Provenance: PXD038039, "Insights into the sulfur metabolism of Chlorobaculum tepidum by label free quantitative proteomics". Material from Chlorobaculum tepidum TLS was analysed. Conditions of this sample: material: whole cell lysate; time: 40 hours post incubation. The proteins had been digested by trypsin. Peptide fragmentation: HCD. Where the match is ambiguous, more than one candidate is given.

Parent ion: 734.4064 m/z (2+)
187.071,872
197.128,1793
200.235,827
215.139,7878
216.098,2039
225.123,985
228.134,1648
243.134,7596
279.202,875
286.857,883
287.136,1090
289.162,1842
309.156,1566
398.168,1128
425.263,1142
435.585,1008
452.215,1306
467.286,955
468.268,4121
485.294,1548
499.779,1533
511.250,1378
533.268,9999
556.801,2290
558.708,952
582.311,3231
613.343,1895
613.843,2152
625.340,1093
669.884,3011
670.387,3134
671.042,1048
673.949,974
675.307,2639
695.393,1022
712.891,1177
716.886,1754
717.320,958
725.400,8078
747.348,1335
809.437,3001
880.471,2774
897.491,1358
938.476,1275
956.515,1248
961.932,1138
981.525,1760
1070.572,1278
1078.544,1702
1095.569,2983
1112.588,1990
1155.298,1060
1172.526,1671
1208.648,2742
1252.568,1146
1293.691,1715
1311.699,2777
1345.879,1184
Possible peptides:
1. ELLNTANLNPGRR: 99%
Molecular formula: C61H106N22O20
Monoisotopic mass: 1466.7954 Da
Matched intensity: 58%
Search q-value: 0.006
Protein: Outer membrane protein assembly factor BamA (CT0266, Q8KFQ6)
Taxon: Chlorobaculum tepidum
Neutral mass: 1466.798 Da
Interpreted peaks:
precursor-H2O(2+): 725.400
a2: 215.139
b2: 243.134
y4-NH3: 468.268
y5-NH3: 582.311
y12(2+) isotope: 670.387
y12(2+): 669.884
y7-NH3: 809.437
y10-NH3: 1095.569
y8-NH3: 880.471
y11-NH3: 1208.648
y10(2+): 556.801
y11(2+) isotope: 613.843
internal NT: 216.098
y10: 1112.588
y11(2+): 613.343
y9-NH3: 981.525
b12: 1293.691
internal LN: 228.134
y4: 485.294
y9(2+): 499.779
internal NTA: 287.136
y6-NH3: 695.393
b2-H2O: 225.123
y4-H2O: 467.286